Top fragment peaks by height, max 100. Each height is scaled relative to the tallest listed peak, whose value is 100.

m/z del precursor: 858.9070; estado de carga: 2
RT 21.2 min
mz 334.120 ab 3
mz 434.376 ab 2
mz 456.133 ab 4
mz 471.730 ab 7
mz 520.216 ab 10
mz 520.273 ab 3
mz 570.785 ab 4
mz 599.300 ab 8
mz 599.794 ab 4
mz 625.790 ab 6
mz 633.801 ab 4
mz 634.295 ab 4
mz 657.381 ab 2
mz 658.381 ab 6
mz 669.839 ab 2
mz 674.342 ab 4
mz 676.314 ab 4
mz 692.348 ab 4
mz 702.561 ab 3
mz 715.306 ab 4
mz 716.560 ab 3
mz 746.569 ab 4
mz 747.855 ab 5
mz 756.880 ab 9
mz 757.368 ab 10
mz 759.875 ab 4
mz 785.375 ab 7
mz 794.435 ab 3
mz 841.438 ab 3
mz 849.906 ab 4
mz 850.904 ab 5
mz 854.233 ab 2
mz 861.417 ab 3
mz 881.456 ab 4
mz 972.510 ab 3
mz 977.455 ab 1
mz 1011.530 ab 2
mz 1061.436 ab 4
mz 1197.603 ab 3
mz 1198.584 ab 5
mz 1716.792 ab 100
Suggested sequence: KVVQMAHSC(cam)GVSVEGE (0.99)
Mods: carbamidomethylation on C9 | Molecular formula: C70H117N21O25S2 | Calculated mass: 1715.7971 Da | Matched intensity: 27% | From protein: Fructose-1,6-bisphosphate aldolase (CCNA_03360, A0A0H3CBD8) | Position in protein: 127-142 | Peptide ends: one end was not made by the enzyme | Order not shown by the fragments: K1-A6, G10-V11, S12-V13
Annotation:
334.120  y3+
520.216  y5+
676.314  y7+
657.381  b6+
794.435  b7+
881.456  b8+
1197.603  b11+
599.300  b11++
692.348  b13++
756.880  b14++
785.375  b15++
633.801  b12-H2O++
634.295  b12-NH3++
747.855  b14-H2O++
849.906  parent-H2O++

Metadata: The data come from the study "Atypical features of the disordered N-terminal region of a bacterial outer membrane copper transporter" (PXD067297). Sample organism: Caulobacter vibrioides NA1000. Sample conditions: strain: NA1000; medium: PYE. Enzyme used for proteolysis: trypsin. Measured on timsTOF Pro.